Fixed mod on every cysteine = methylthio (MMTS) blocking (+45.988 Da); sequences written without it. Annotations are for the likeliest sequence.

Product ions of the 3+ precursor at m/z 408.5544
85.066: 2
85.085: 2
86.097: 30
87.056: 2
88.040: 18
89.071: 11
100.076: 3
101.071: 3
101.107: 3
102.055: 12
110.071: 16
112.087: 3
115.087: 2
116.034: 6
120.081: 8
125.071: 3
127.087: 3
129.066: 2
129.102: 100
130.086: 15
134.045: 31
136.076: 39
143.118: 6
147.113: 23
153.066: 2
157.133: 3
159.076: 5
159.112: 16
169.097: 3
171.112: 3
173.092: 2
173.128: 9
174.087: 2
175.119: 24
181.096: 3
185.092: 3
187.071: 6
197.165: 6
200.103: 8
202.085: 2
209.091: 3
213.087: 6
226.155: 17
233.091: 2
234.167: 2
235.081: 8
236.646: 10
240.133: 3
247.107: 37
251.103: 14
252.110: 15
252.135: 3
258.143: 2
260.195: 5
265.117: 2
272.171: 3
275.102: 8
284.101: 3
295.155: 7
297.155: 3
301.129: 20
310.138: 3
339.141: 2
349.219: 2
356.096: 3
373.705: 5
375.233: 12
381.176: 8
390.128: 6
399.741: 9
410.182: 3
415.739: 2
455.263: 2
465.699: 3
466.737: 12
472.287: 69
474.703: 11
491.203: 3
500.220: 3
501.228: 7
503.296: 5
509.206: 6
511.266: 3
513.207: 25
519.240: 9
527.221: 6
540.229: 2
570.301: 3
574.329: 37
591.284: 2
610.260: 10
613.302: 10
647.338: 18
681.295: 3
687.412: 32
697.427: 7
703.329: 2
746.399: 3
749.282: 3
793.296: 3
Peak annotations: y1 (175.12); y3 (375.23); y4 (472.29); y4(2+) (236.65); y6 (697.43); y6(2+) (349.22); y7(2+) (399.74); b2 (252.11); b3 (339.14); b5 (527.22); y4-NH3 (455.26); b2-NH3 (235.08); b5-H2O (509.21); a1 (87.06); L/I immonium (86.10); K immonium (101.11); H immonium (110.07); R-NH3 immonium (112.09)
What it could be:
- NHSSTPKPSLR, 0.99
Mods: none; Formula: C51H86N18O17; Intensity explained: 23%; Bonds covered: 7 of 10; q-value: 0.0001; Organism: Saccharomyces cerevisiae; Neutral mass: 1222.641 Da; Residues the ladder does not order: N1-H2, P6-K7, S9-L10

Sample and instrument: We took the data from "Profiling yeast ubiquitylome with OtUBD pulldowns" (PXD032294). This sample is of Saccharomyces cerevisiae origin. Sample conditions: material: whole cell lysate, affinity pulldown eluate; medium: YPD; time: mid-exponential phase. Digest: trypsin. The data come from Q Exactive.